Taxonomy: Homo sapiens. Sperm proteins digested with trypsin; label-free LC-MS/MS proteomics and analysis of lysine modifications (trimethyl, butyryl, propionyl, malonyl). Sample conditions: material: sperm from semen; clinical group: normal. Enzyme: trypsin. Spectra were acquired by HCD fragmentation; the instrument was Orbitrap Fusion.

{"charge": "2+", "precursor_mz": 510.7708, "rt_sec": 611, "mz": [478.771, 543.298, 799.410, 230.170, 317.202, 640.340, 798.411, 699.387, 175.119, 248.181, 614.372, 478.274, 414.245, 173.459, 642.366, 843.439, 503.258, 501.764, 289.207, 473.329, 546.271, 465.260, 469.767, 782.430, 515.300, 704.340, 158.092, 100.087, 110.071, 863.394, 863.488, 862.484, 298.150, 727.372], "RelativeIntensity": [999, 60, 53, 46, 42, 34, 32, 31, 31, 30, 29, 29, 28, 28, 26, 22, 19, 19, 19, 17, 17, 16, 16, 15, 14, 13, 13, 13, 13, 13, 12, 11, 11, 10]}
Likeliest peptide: [TMT6plex]-SPEVGM[Oxidation]R
Conf.: 99%
Runners-up: nothing close
Chemical formula: C39[13C]4H74N11[15N]O14S | Monoisotopic mass: 1019.5273 Da | Explained intensity: 80% | Bond coverage: 5 of 6 | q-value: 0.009 | Protein match: Stalled ribosome sensor GCN1 (GCN1, Q92616) | Residues: 2162-2168 | Order not shown by the fragments: P2-E3
Peak assignments: y1 (175.119) | y6 (704.340) | b1 (317.202) | b3 (543.298) | b4 (642.366) | b5 (699.387) | y1-NH3 (158.092) | y4-CH4SO (414.245) | y6-CH4SO (640.340) | b6-CH4SO (782.430) | a1 (289.207) | a3 (515.300) | a4 (614.372) | precursor-CH4SO++ (478.771) | precursor-H2O++ (501.764) | intact tag (230.170)